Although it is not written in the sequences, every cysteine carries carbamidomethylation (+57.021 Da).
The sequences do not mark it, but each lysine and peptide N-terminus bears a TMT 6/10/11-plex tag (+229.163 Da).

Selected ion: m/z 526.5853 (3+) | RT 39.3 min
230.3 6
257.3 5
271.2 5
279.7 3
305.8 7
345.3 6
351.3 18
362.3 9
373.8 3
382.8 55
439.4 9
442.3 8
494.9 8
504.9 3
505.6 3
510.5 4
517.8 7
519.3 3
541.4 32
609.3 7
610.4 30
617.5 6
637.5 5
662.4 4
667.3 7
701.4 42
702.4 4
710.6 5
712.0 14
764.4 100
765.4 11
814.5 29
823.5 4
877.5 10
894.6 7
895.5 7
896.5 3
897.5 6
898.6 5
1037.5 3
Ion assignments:
667.3 y5
764.4 y6
382.8 y6^2+
877.5 y7
439.4 y7^2+
1037.5 y8
519.3 y8^2+
617.5 y10^2+
345.3 b1
442.3 b2
541.4 b3
701.4 b4
351.3 b4^2+
814.5 b5
662.4 b9^2+
712.0 b10^2+
702.4 b4 isotope
765.4 y6 isotope
Putative peptide: DPVCLPCDHVH
Confidence: 99%
Runners-up: none found
Modified residues: only the fixed ones | Chemical formula: C64[13C]4H105N18[15N]O20S2 | Calculated monoisotopic mass: 1576.7329 Da | Precursor mass error: +0.7 ppm | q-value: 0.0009 | Protein: E3 ubiquitin-protein ligase RNF213 (RNF213, Q63HN8) | Species: Homo sapiens | Measured neutral mass: 1576.734 Da | Residues the ladder does not order: C7-H9

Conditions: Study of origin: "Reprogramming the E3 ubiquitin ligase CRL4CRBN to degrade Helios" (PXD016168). Source organism: Homo sapiens. Sample conditions: run type: fraction series; strain: Jurkat; material: cells; health: T-cell acute lymphoblastic leukemia cell line; time: 4 hours; tmt channels: vehicle (DMSO) x3, ALV1 1 µM, ALV2 1 µM; fraction: 22. Digestion of the proteins employed trypsin. Fragmentation: CID; instrument: Orbitrap Fusion Lumos. Low-resolution MS/MS; allow 0.5 m/z on fragment masses.